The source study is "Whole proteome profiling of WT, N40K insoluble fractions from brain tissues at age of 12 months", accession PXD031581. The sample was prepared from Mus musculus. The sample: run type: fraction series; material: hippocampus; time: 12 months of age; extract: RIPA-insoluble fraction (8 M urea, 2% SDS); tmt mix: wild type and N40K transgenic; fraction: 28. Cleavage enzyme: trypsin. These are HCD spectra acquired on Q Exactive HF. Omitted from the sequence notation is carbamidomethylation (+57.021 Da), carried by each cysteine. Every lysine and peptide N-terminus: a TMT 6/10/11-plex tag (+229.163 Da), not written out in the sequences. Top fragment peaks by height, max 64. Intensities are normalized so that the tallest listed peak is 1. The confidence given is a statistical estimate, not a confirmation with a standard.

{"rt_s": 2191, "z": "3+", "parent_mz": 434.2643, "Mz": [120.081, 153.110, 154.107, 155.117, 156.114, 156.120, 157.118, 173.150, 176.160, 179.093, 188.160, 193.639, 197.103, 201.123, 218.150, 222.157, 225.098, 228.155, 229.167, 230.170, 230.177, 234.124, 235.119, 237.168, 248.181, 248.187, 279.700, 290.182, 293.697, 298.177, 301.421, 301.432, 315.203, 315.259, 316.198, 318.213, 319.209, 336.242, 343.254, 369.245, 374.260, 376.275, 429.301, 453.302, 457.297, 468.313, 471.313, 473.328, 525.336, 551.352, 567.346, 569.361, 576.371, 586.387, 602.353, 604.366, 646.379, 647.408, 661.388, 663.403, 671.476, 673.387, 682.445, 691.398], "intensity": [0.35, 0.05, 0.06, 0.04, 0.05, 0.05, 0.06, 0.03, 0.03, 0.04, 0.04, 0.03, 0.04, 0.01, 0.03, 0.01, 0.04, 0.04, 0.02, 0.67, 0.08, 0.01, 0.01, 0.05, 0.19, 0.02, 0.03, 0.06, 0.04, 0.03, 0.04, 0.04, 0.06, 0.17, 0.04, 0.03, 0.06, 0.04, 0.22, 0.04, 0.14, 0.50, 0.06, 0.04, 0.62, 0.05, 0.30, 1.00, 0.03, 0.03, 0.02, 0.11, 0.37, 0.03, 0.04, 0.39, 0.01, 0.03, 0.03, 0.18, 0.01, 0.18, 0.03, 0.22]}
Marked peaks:
Imm-F	120.081
int(SH-28)	197.103
int(SH)	225.098
intact tag	230.170
int(HP)	235.119
y2^2+	237.168
a1	315.259
b1	343.254
y1	376.275
a2	429.301
b2	457.297
y2	473.328
a3	576.371
b3	604.366
a4	663.403
b4-18	673.387
b4	691.398
Putative peptide: INFSHPK
Chance of being right: 98%
Modifications: only the fixed ones
Formula: C55[13C]8H99N13[15N]2O14
Error: +0.4 ppm
Matched intensity: 69%
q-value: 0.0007
From protein: Calcipressin-2 (Rcan2, Q9JHG2)
Location: 56-62
Neutral mass: 1299.771 Da